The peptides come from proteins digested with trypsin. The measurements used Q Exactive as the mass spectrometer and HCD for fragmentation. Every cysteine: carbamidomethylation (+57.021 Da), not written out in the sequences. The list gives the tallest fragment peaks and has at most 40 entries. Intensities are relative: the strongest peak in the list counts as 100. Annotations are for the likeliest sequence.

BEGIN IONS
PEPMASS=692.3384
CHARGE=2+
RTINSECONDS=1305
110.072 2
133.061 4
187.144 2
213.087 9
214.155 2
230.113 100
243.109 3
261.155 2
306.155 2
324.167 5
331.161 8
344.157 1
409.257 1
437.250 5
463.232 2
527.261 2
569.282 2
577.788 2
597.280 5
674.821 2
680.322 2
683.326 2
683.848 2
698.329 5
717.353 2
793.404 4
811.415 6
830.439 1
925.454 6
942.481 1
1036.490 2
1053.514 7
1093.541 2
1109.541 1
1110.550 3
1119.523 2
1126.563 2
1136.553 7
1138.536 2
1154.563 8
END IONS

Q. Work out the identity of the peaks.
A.
y1	133.061
y2	230.113
y3	331.161
b3	324.167
b4	437.250
b5	597.280
b6	698.329
b7	811.415
b8	925.454
b8^2	463.232
b9	1053.514
b9^2	527.261
b10	1154.563
b10^2	577.788
y2-17	213.087
b3-18	306.155
b6-18	680.322
b7-18	793.404
b9-17	1036.490
b10-18	1136.553
a4	409.257
a5	569.282
a10	1126.563
precursor-18^2	683.326
internal-NQ	243.109
internal-NQT	344.157
imm H	110.072

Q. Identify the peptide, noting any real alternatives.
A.
- VSHLCTLNQTPN, near certain, 99%